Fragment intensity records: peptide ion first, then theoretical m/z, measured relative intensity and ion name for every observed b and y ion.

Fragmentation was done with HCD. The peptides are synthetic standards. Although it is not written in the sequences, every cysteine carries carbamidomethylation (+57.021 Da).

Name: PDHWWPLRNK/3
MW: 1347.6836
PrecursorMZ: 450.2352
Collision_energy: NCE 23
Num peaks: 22
147.11 40 y(1)+
213.09 140 b(2)+
261.16 14 y(2)+
268.62 32 b(4)++
314.20 554 y(5)++
350.15 168 b(3)+
361.66 622 b(5)++
407.24 117 y(6)++
410.18 41 b(6)++
417.26 56 y(3)+
466.72 24 b(7)++
500.28 189 y(7)++
530.34 129 y(4)+
536.23 223 b(4)+
544.77 20 b(8)++
568.81 458 y(8)++
601.80 73 b(9)++
626.32 334 y(9)++
627.39 999 y(5)+
722.30 108 b(5)+
813.47 52 y(6)+
999.55 13 y(7)+

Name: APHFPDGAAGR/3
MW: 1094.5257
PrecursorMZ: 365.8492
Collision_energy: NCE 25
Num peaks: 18
152.09 82 y(3)++
169.10 32 b(2)+
175.12 113 y(1)+
232.14 336 y(2)+
275.64 29 b(5)++
303.18 999 y(3)+
306.16 72 b(3)+
322.16 78 y(7)++
333.16 132 b(6)++
361.67 59 b(7)++
431.24 392 y(5)+
453.22 199 b(4)+
512.75 108 y(10)++
546.26 129 y(6)+
643.32 128 y(7)+
722.33 192 b(7)+
790.38 48 y(8)+
793.36 45 b(8)+

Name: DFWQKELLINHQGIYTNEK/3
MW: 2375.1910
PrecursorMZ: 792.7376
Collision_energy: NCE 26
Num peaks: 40
147.11 256 y(1)+
263.10 211 b(2)+
276.16 102 y(2)+
390.20 115 y(3)+
449.18 297 b(3)+
476.74 32 y(8)++
491.25 190 y(4)+
530.78 68 b(8)++
545.27 486 y(9)++
577.24 152 b(4)+
602.29 413 y(10)++
654.31 319 y(5)+
658.83 284 y(11)++
712.87 259 b(11)++
715.38 243 y(12)++
767.39 86 y(6)+
771.92 248 y(13)++
776.90 523 b(12)++
805.41 130 b(13)++
824.41 999 y(7)+
834.38 171 b(6)+
836.44 510 y(14)++
861.95 160 b(14)++
900.49 878 y(15)++
943.48 121 b(15)++
947.46 343 b(7)+
952.47 510 y(8)+
964.52 452 y(16)++
994.01 41 b(16)++
1051.03 102 b(17)++
1057.56 280 y(17)++
1060.55 260 b(8)+
1089.53 249 y(9)+
1115.55 210 b(18)++
1173.63 138 b(9)+
1203.58 272 y(10)+
1287.67 177 b(10)+
1316.66 65 y(11)+
1424.73 43 b(11)+
1429.74 55 y(12)+

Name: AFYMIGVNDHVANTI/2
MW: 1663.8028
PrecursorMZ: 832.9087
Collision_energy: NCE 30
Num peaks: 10
132.10 48 y(1)+
219.11 435 b(2)+
233.15 72 y(2)+
382.18 999 b(3)+
513.22 209 b(4)+
654.36 98 y(6)+
883.43 156 y(8)+
1039.52 586 y(10)+
1152.60 268 y(11)+
1283.64 98 y(12)+

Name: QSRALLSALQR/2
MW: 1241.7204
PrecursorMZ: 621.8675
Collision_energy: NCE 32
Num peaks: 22
175.12 999 y(1)+
216.10 50 b(2)+
303.18 87 y(2)+
372.20 235 b(3)+
378.72 50 b(7)++
414.24 98 b(8)++
416.26 74 y(3)+
443.24 31 b(4)+
470.78 25 b(9)++
487.30 107 y(4)+
514.32 162 y(9)++
556.32 185 b(5)+
557.84 90 y(10)++
574.33 541 y(5)+
669.40 166 b(6)+
687.41 470 y(6)+
756.44 101 b(7)+
800.50 284 y(7)+
827.47 381 b(8)+
871.54 494 y(8)+
940.56 385 b(9)+
1068.62 393 b(10)+

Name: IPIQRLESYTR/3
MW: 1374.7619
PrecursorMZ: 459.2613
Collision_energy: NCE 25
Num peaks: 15
175.12 7 y(1)+
211.14 37 b(2)+
276.17 3 y(2)+
304.70 4 b(5)++
324.23 2 b(3)+
425.76 5 b(7)++
439.23 2 y(3)+
462.75 13 y(7)++
526.26 20 y(4)+
526.78 188 y(8)++
583.32 336 y(9)++
608.39 1 b(5)+
631.85 999 y(10)++
655.30 6 y(5)+
768.39 4 y(6)+

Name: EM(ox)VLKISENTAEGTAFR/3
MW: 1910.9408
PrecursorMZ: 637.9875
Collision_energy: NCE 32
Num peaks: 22
175.12 421 y(1)+
277.09 162 b(2)+
322.19 120 y(2)+
376.15 112 b(3)+
393.22 140 y(3)+
489.24 59 b(4)+
494.27 160 y(4)+
530.77 23 b(9)++
551.29 926 y(5)+
617.33 40 b(5)+
680.34 999 y(6)+
681.33 249 b(12)++
751.37 535 y(7)+
768.90 56 y(14)++
818.44 72 y(15)++
852.42 145 y(8)+
891.96 102 y(16)++
946.49 33 b(8)+
966.46 71 y(9)+
1161.58 64 b(10)+
1182.54 58 y(11)+
1295.62 21 y(12)+

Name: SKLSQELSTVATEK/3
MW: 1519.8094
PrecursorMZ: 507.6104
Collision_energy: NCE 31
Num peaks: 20
147.11 173 y(1)+
216.13 219 b(2)+
272.66 25 b(5)++
274.16 20 y(5)++
276.16 101 y(2)+
329.22 129 b(3)+
337.18 113 b(6)++
377.20 266 y(3)+
416.25 62 b(4)+
437.24 69 b(8)++
448.24 658 y(4)+
544.31 191 b(5)+
547.31 385 y(5)+
648.36 481 y(6)+
673.35 848 b(6)+
735.39 999 y(7)+
786.44 190 b(7)+
848.47 130 y(8)+
974.52 35 b(9)+
977.51 20 y(9)+

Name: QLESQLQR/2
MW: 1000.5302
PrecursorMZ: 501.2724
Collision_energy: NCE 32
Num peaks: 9
175.12 519 y(1)+
242.15 254 b(2)+
303.18 388 y(2)+
371.19 73 b(3)+
416.26 540 y(3)+
544.32 306 y(4)+
631.35 917 y(5)+
760.39 999 y(6)+
873.48 142 y(7)+

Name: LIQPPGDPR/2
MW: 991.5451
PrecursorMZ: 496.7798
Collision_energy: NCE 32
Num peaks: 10
175.12 43 y(1)+
227.18 97 b(2)+
271.14 64 y(5)++
272.17 999 y(2)+
319.67 31 y(6)++
355.23 48 b(3)+
444.22 16 y(4)+
541.27 116 y(5)+
638.33 382 y(6)+
766.38 68 y(7)+

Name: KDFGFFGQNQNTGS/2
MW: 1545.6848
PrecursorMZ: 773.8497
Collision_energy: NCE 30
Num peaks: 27
106.05 59 y(1)+
163.07 125 y(2)+
244.13 421 b(2)+
264.12 299 y(3)+
378.16 150 y(4)+
391.20 636 b(3)+
400.19 15 b(7)++
448.22 246 b(4)+
464.22 61 b(8)++
506.22 96 y(5)+
521.24 123 b(9)++
585.27 205 b(10)++
595.29 999 b(5)+
620.26 135 y(6)+
642.29 115 b(11)++
692.82 270 b(12)++
721.33 32 b(13)++
742.36 850 b(6)+
748.32 66 y(7)+
799.38 203 b(7)+
805.34 88 y(8)+
927.44 489 b(8)+
952.41 113 y(9)+
1041.48 333 b(9)+
1156.50 14 y(11)+
1169.54 369 b(10)+
1283.58 197 b(11)+

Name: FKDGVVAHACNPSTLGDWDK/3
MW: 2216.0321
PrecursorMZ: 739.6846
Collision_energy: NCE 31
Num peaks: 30
147.11 578 y(1)+
262.14 484 y(2)+
276.17 982 b(2)+
391.20 437 b(3)+
427.73 143 b(8)++
448.22 785 y(3)+
463.25 125 b(9)++
509.75 240 y(9)++
543.26 102 b(10)++
547.29 106 b(5)+
563.25 158 y(4)+
600.28 159 b(11)++
620.27 687 y(5)+
646.36 96 b(6)+
692.33 110 b(13)++
717.39 165 b(7)+
733.35 324 y(6)+
750.83 378 y(13)++
786.35 233 y(14)++
834.40 375 y(7)+
835.88 211 y(15)++
885.42 178 y(16)++
913.93 261 y(17)++
921.43 296 y(8)+
971.44 679 y(18)++
1018.48 999 y(9)+
1035.49 125 y(19)++
1132.53 269 y(10)+
1292.56 135 y(11)+
1363.59 289 y(12)+